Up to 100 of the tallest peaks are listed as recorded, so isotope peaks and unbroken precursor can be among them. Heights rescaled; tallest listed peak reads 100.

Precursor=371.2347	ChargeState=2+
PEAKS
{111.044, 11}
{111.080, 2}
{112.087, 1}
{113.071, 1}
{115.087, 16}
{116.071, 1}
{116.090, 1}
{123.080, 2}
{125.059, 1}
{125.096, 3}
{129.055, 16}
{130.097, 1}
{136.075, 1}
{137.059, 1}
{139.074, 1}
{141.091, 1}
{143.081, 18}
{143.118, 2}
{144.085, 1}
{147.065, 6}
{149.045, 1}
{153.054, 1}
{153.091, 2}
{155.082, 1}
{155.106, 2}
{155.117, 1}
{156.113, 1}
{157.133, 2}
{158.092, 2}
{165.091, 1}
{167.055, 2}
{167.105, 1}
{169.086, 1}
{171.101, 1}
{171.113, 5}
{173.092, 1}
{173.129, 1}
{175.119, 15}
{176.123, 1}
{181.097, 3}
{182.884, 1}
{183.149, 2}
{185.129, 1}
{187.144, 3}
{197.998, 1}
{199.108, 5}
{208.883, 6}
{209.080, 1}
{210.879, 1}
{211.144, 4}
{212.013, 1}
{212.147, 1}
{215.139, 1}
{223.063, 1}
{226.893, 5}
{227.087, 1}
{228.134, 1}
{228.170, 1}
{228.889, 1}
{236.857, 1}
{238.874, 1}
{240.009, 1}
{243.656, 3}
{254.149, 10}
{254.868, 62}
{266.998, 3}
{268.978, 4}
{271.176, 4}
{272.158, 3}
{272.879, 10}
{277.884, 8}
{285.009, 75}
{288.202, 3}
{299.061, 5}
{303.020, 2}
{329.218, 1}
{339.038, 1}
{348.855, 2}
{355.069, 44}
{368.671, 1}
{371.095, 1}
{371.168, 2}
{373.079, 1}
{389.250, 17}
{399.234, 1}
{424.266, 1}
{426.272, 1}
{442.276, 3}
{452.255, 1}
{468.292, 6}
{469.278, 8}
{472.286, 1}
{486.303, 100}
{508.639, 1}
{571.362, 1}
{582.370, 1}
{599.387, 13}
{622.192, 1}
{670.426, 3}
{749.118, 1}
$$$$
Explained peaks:
ion	m/z
y1	175.119
y2	288.202
y3	389.250
y4	486.303
y4++	243.656
y5	599.387
y6	670.426
b2	143.081
y1-NH3	158.092
y2-NH3	271.176
y4-H2O	468.292
y4-NH3	469.278
a2	115.087
a3	228.170
R-NH3 immonium	112.087
a2 M+1	116.090
b2 M+1	144.085
y1 M+1	176.123
Proposed sequence: AALPTIR
Est. probability: 99%
Modified residues: none
Precursor error: +0.5 ppm
Measured neutral mass: 740.455 Da
Residues the ladder does not order: none

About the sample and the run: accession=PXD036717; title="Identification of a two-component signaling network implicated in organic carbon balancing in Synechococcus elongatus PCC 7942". Sample organism: Synechococcus elongatus PCC 7942 = FACHB-805. Sample conditions: strain: PCC 7942; material: cells; genotype: sucrose export strain (CscB-SPS); extract: streptavidin-enriched biotinylated proteins; comparison: ManS-APEX2 bait versus parent strain without fusion. Protein digestion was performed with trypsin. Data acquired on Q Exactive. Note that fragments of known charge are reported as if singly charged.